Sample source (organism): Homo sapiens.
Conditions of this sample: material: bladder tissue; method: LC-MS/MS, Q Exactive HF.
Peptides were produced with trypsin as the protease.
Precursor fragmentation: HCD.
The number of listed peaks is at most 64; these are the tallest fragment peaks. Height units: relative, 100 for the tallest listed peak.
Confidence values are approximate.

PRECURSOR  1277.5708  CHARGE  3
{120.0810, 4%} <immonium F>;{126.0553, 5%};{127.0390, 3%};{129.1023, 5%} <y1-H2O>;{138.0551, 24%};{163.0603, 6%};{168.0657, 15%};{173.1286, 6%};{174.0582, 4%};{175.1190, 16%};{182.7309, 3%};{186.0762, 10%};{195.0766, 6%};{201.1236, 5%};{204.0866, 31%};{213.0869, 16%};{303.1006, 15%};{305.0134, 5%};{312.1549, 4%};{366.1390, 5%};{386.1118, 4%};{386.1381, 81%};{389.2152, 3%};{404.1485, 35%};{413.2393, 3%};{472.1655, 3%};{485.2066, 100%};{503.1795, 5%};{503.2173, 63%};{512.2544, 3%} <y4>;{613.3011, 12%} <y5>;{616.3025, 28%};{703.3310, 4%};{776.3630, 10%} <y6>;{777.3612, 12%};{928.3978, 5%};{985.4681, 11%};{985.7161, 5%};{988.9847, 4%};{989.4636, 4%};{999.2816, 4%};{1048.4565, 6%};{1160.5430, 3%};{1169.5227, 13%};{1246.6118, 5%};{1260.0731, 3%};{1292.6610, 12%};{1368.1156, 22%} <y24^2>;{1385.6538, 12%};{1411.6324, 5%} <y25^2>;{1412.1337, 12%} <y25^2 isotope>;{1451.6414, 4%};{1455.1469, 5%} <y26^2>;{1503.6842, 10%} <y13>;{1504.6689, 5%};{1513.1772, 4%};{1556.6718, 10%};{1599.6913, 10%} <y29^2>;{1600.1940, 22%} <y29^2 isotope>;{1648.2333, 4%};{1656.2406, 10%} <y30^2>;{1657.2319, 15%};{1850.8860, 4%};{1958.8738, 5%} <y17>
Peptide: (+43.01)-M(+15.99)ETVISSDSSPAVENEHPQETPESNNSVYTSFMK (90%)
Modifications: carbamylation on the N-terminus and oxidation on M1
Calculated monoisotopic mass: 3829.6571 Da
Precursor error: +8.7 ppm
Explained intensity: 17%
Bond coverage: 10 of 33
Source protein: 5'-AMP-activated protein kinase subunit gamma-1 (PRKAG1, P54619)
Position in protein: 1-34
Protein's organism: Homo sapiens
Observed mass: 3829.691 Da